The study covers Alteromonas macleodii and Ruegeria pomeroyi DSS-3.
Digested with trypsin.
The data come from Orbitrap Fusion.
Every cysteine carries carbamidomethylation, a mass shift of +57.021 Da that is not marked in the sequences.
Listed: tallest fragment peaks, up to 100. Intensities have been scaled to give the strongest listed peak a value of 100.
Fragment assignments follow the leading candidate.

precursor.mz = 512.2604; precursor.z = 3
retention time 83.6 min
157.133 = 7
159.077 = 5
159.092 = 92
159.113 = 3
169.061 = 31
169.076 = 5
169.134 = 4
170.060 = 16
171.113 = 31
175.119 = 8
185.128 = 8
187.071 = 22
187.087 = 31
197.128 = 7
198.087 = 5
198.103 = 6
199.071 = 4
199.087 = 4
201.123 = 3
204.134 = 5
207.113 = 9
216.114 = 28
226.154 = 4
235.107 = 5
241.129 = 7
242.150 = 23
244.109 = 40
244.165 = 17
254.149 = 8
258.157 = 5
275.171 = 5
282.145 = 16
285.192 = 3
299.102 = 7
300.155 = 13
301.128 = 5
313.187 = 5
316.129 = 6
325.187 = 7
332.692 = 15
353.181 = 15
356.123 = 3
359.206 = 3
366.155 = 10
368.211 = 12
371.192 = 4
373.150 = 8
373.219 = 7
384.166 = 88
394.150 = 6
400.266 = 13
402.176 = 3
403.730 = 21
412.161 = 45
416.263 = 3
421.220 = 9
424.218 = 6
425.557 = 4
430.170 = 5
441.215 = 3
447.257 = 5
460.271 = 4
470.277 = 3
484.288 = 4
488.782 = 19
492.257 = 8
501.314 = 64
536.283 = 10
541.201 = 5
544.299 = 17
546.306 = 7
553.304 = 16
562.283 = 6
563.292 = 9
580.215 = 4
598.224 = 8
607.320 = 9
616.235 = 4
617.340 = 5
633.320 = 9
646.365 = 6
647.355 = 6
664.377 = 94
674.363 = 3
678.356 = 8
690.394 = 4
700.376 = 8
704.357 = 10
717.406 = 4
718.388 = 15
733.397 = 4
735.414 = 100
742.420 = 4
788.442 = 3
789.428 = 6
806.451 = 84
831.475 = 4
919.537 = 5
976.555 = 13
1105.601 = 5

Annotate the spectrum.
244.17 is y2 +PK; 400.27 is y3 +R; 501.31 is y4 +T; 664.38 is y5 +Y; 332.69 is y5++; 735.41 is y6 +A; 368.21 is y6++; 806.45 is y7 +A; 403.73 is y7++; 919.54 is y8 +L; 460.27 is y8++; 976.56 is y9 +G; 488.78 is y9++; 1105.60 is y10 +E; 553.30 is y10++; 187.07 is b2 +EG; 430.17 is b4 +GW; 616.24 is b6 +EG; 226.15 is y2-H2O; 484.29 is y4-NH3; 646.37 is y5-H2O; 647.36 is y5-NH3; 717.41 is y6-H2O; 718.39 is y6-NH3; 359.21 is y6-H2O++; 788.44 is y7-H2O; 789.43 is y7-NH3; 544.30 is y10-H2O++; 169.06 is b2-H2O; 412.16 is b4-H2O; 541.20 is b5-H2O; 598.22 is b6-H2O; 159.08 is a2; 402.18 is a4; 157.13 is int(LA-CO); 171.11 is int(GL); 185.13 is int(LA); 207.11 is int(AY-CO); 216.11 is int(GW-CO); 235.11 is int(AY); 242.15 is int(GLA); 244.11 is int(GW); 258.16 is int(TR); 282.15 is int(EGL-H2O); 300.16 is int(EGL); 301.13 is int(GGW); 313.19 is int(GLAA); 316.13 is int(WE); 371.19 is int(EGLA); 373.15 is int(GWE); 421.22 is int(YTR); 492.26 is int(AYTR); 159.09 is W immonium

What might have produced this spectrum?
#1 EGGWEGLAAYTRPK (prob. 0.99)
Probable second peptide in the scan: ARELFTLAADTAAGK, 3+, precursor 512.28. Ions: 204.13 is y2; 275.17 is y3; 447.26 is y5; 562.28 is y6; 617.34 is b5; 633.32 is y7; 704.36 is y8; 831.48 is b7